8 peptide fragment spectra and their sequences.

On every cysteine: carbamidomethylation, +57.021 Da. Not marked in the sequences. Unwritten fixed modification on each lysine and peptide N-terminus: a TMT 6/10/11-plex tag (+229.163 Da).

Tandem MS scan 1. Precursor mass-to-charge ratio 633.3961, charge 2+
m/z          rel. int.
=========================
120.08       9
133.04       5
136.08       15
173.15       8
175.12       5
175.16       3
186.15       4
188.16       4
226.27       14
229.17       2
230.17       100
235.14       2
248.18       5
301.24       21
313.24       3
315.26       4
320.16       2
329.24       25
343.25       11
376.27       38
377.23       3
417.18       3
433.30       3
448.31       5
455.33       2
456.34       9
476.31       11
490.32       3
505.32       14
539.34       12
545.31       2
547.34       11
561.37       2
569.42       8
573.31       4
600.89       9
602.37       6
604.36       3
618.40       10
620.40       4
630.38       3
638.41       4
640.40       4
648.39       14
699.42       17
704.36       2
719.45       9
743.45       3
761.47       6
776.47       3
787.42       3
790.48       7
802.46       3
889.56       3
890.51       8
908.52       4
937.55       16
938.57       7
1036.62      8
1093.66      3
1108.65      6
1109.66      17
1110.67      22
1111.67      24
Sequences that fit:
  FIASIEK, almost certain, 98%
Fragment assignments: Imm-F (120.08), cleaved tag (230.17), y1 (376.27), b2 (490.32), y2 (505.32), b3 (561.37), y3 (618.40), b4-18 (630.38), b4 (648.39), b5-18 (743.45), b5 (761.47), y5 (776.47), y6 (889.56), b6 (890.51)

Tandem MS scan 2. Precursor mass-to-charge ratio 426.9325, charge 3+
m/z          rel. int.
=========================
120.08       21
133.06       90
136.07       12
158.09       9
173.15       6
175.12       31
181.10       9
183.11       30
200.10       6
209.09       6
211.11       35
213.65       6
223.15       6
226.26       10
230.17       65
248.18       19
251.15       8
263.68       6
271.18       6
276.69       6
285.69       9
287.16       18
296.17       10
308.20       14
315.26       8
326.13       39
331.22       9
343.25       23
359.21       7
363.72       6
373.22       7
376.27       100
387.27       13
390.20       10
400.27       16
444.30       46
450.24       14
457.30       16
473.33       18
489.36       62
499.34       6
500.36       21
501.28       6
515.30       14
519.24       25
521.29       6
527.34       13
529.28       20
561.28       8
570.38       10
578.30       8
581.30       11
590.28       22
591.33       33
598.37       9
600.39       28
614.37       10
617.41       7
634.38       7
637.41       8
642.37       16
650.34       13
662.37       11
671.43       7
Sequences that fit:
  LTM(ox)AQLK, almost certain, 99%
Fragment assignments: cleaved tag (230.17), a1 (315.26), b1 (343.25), y1 (376.27), b2 (444.30), y2 (489.36), b3-64 (527.34), b3 (591.33), y3-17 (600.39), y3 (617.41), a4 (634.38), b4 (662.37), y4-17 (671.43)

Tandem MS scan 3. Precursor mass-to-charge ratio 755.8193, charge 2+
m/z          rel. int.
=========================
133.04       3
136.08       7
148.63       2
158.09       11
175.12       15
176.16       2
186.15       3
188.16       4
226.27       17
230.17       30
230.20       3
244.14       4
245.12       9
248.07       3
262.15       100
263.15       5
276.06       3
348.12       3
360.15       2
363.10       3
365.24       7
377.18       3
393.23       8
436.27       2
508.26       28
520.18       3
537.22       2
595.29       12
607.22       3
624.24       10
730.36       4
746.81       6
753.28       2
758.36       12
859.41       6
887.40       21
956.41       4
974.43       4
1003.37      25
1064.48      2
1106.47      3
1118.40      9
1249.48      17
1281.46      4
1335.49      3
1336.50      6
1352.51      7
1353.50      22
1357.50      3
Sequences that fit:
  YDSYESCDSR, almost certain, 99%
Fragment assignments: Imm-C(cam) (133.04), Imm-Y (136.08), y1-17 (158.09), y1 (175.12), cleaved tag (230.17), y2-18 (244.14), y2-17 (245.12), internal SC (248.07), y2 (262.15), internal CD (276.06), y3-17 (360.15), internal SCD (363.10), a1 (365.24), y3 (377.18), b1 (393.23), b2 (508.26), y4-17 (520.18), y4 (537.22), b3 (595.29), y5-17 (607.22), y5 (624.24), p-18(2+) (746.81), y6 (753.28), b4 (758.36), a5 (859.41), b5 (887.40), b6-18 (956.41), b6 (974.43), y8 (1003.37), y9 (1118.40), b8 (1249.48)

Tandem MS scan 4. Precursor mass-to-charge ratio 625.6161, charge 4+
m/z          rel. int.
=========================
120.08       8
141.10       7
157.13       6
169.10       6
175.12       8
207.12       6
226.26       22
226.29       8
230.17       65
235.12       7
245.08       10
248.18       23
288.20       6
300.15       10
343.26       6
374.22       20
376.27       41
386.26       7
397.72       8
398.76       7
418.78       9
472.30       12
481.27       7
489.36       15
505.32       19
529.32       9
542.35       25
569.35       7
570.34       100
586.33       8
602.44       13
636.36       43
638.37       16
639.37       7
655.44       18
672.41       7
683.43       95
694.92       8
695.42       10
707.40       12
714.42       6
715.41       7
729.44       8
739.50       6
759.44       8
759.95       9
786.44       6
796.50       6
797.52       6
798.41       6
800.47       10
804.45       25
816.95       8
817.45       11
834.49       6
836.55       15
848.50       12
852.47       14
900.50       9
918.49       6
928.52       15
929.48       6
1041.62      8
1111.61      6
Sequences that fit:
  SGPVILADEIKNPAMEK, almost certain, 99%
Fragment assignments: internal PA-28 (141.10), internal PA (169.10), cleaved tag (230.17), internal DE (245.08), internal LAD (300.15), b2 (374.22), y1 (376.27), y2 (505.32), a4 (542.35), b4 (570.34), y3 (636.36), y7(2+) (638.37), a5 (655.44), b5 (683.43), y8(2+) (694.92), y8(2+) M+1 (695.42), y4 (707.40), internal DEIK (715.41), y9(2+) (759.44), y9(2+) M+1 (759.95), y5-18 (786.44), b6 (796.50), y5 (804.45), y10(2+) (816.95), y10(2+) M+1 (817.45), b12(2+) (848.50), y11(2+) (852.47), y6 (918.49), b9 (1111.61)

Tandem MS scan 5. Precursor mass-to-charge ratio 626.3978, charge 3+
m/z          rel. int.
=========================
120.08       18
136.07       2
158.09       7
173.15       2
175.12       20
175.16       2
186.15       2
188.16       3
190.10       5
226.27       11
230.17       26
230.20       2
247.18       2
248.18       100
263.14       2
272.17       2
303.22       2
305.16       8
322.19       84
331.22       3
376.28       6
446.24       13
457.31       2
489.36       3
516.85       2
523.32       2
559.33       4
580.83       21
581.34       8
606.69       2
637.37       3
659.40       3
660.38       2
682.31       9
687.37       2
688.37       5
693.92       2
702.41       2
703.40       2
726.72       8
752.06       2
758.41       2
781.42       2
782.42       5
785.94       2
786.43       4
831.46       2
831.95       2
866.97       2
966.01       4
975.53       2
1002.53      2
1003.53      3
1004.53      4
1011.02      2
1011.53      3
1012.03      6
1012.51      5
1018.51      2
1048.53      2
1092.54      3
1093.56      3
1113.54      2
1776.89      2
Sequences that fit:
  KVLNFEQAIK, highly likely, 90%
Fragment assignments: Imm-F (120.08), cleaved tag (230.17), y1 (376.28), b4(2+) (457.31), y2 (489.36), y9-17(2+) (637.37), b7(2+) (659.40)

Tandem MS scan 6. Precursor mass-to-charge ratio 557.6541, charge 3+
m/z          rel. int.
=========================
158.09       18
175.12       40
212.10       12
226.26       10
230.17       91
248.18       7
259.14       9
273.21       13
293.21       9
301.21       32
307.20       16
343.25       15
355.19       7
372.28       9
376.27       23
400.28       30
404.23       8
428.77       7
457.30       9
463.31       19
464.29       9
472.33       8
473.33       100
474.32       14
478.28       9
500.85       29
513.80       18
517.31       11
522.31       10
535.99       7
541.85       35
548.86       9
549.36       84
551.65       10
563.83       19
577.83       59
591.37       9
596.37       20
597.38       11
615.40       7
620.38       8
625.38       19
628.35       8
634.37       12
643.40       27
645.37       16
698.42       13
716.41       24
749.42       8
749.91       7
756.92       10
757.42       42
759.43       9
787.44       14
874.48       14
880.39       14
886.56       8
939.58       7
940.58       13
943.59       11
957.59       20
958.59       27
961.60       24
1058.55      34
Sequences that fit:
  LNRPSSAAQLQTR, almost certain, 99%
Fragment assignments: y1-17 (158.09), y1 (175.12), cleaved tag (230.17), y2-17 (259.14), b3(2+) (307.20), b1 (343.25), y3 (404.23), b2 (457.30), b7(2+) (478.28), b8(2+) (513.80), y4 (517.31), p-18(3+) (551.65), b9(2+) (577.83), b3-17 (596.37), b10(2+) (634.37), y5 (645.37), y6 (716.41), y7 (787.44), y8 (874.48), y10 (1058.55)

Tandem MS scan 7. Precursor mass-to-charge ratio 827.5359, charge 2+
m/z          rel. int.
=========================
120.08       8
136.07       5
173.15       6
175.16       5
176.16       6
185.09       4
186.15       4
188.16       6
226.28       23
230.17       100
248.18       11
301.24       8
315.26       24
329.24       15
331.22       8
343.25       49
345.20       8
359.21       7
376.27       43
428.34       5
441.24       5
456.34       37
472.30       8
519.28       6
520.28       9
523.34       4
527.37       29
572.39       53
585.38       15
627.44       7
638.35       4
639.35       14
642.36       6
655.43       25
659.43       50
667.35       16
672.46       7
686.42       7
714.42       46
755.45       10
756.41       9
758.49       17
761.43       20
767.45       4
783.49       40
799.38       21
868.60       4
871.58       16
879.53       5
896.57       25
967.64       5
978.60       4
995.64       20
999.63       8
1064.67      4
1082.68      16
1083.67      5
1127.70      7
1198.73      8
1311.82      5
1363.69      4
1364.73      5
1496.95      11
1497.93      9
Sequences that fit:
  LLAQQLVSPVK, almost certain, 99%
Fragment assignments: internal SP (185.09), cleaved tag (230.17), a1 (315.26), b1 (343.25), y1 (376.27), a2 (428.34), internal LAQQ (441.24), b2 (456.34), b3 (527.37), y3 (572.39), a4 (627.44), b4 (655.43), y4 (659.43), y5 (758.49), b5 (783.49), y6 (871.58), b6 (896.57), b7 (995.64), b8-18 (1064.67), b8 (1082.68), y8 (1127.70), y9 (1198.73), y10 (1311.82)

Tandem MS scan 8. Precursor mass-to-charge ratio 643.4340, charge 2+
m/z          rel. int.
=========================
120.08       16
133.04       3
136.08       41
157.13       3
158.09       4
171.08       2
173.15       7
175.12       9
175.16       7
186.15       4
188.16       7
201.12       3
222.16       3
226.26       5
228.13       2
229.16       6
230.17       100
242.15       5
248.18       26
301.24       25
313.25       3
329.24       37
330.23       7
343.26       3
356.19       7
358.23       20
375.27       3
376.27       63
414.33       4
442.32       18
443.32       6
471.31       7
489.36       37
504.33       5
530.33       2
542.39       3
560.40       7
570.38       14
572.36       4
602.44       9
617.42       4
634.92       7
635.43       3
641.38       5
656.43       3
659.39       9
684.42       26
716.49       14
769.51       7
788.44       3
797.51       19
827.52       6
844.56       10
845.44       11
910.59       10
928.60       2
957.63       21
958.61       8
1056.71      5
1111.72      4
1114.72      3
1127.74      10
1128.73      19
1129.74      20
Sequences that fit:
  VLQNIIK, almost certain, 99%
Fragment assignments: internal NI (228.13), cleaved tag (230.17), internal LQ (242.15), a1 (301.24), b1 (329.24), internal LQN (356.19), y1 (376.27), a2 (414.33), b2 (442.32), y2 (489.36), a3 (542.39), b3 (570.38), y3 (602.44), p-17(2+) (634.92), a4 (656.43), b4 (684.42), y4 (716.49), a5 (769.51), b5 (797.51), y5-17 (827.52), b6 (910.59), y6 (957.63)

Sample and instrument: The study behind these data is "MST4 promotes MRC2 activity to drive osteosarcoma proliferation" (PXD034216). Sample organism: Homo sapiens. Sample conditions: strain: SaOS-2; material: osteosarcoma cells; tmt mix: MST4 overexpression and empty vector control, three replicates each. Peptides were generated by digestion with trypsin. Spectra were acquired by HCD fragmentation; the instrument was Orbitrap Fusion.